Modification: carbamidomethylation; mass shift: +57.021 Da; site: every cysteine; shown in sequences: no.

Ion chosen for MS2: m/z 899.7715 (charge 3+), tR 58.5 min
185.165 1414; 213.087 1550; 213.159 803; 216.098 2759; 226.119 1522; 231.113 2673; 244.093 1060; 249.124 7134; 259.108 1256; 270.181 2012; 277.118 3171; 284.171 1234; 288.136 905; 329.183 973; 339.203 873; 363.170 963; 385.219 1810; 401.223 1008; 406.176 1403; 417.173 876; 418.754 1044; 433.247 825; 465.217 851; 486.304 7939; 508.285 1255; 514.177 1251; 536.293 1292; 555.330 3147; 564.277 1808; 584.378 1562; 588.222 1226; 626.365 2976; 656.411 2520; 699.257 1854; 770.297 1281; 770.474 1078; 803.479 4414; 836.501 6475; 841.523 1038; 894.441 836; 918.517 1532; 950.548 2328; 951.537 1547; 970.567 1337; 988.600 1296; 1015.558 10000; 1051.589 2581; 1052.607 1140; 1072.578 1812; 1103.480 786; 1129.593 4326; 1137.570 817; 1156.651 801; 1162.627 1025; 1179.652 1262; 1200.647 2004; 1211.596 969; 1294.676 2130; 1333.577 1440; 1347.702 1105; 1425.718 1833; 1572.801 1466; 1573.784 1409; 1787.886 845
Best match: EFFGTSQLSQFMDQTNPLAGLTHK - almost certain, 99%
Modified residues: none | Molecular formula: C120H181N31O38S | Calculated mass: 2696.2905 Da | Mass error: +0.8 ppm | Matched intensity: 38% | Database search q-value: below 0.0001 | Source protein: DNA-directed RNA polymerase subunit beta (rpoB, Q0RRT0) | Location: 395-418 | Residues the ladder does not order: E1-F2, G4-L8, S9-Q10, P17-L18, G20-L21, H23-K24
Identified fragments: [(249.124, "a(2)"), (259.108, "b(2)-H2O"), (277.118, "b(2)"), (284.171, "y(2)"), (329.183, "internal SQL"), (339.203, "internal PLAG"), (363.170, "internal SQF"), (385.219, "y(3)"), (406.176, "b(3)-H2O"), (418.754, "y(8)²⁺"), (555.330, "y(5)"), (626.365, "y(6)"), (836.501, "y(8)"), (894.441, "y(16)²⁺"), (950.548, "y(9)"), (1051.589, "y(10)"), (1137.570, "y(21)²⁺"), (1162.627, "y(11)-NH3"), (1179.652, "y(11)"), (1294.676, "y(12)"), (1425.718, "y(13)"), (1572.801, "y(14)"), (1787.886, "y(16)")]

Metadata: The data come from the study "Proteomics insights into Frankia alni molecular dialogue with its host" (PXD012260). The sample material stems from Frankia alni ACN14a. Recorded for this sample: strain: ACN14a. The protein sample was treated with trypsin for digestion. Instrument | Q Exactive.